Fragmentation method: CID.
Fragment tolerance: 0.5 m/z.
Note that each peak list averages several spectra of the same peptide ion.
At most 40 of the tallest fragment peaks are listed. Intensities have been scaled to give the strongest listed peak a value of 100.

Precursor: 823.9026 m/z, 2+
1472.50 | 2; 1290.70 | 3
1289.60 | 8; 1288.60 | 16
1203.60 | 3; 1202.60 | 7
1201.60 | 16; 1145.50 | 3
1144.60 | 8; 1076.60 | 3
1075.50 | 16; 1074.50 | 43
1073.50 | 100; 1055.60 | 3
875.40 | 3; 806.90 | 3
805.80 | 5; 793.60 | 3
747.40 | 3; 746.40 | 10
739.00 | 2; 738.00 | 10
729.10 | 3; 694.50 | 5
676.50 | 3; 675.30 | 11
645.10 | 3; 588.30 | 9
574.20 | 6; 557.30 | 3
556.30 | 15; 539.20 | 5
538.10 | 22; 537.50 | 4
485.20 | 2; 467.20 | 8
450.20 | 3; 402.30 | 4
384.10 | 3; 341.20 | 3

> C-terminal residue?
R = arginine.

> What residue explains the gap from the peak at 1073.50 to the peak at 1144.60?
The gap comes to 71.10. The residue that fits is alanine (A), residue mass 71.04.

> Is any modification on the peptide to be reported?
No modification to report.

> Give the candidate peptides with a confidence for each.
TASVSGAPTEASGEQVR
Conf.: 0.99

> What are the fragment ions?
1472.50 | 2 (unassigned); 1290.70 | 3 (unassigned)
1289.60 | 8 (y13 M+1); 1288.60 | 16 (y13)
1203.60 | 3 (unassigned); 1202.60 | 7 (y12 M+1)
1201.60 | 16 (y12); 1145.50 | 3 (y11 M+1)
1144.60 | 8 (y11); 1076.60 | 3 (unassigned)
1075.50 | 16 (unassigned); 1074.50 | 43 (y10 M+1)
1073.50 | 100 (y10); 1055.60 | 3 (y10-H2O)
875.40 | 3 (y8); 806.90 | 3 (unassigned)
805.80 | 5 (unassigned); 793.60 | 3 (unassigned)
747.40 | 3 (y7 M+1); 746.40 | 10 (y7)
739.00 | 2 (unassigned); 738.00 | 10 (y15++)
729.10 | 3 (unassigned); 694.50 | 5 (y14++)
676.50 | 3 (unassigned); 675.30 | 11 (y6)
645.10 | 3 (unassigned); 588.30 | 9 (y5)
574.20 | 6 (b7); 557.30 | 3 (b7-H2O M+1)
556.30 | 15 (b7-H2O); 539.20 | 5 (unassigned)
538.10 | 22 (unassigned); 537.50 | 4 (y10++)
485.20 | 2 (b6-H2O); 467.20 | 8 (unassigned)
450.20 | 3 (unassigned); 402.30 | 4 (y3)
384.10 | 3 (unassigned); 341.20 | 3 (b4-H2O)

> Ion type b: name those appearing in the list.
b7.

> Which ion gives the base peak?
That peak, m/z 1073.50, is y10: the last 10 residues (PTEASGEQVR), charge 1+.

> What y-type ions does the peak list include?
y3, y5, y6, y7, y8, y10, y11, y12, y13, y14 and y15.

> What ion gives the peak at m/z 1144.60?
It is y11 at m/z 1144.60: the last 11 residues (APTEASGEQVR), charge 1+.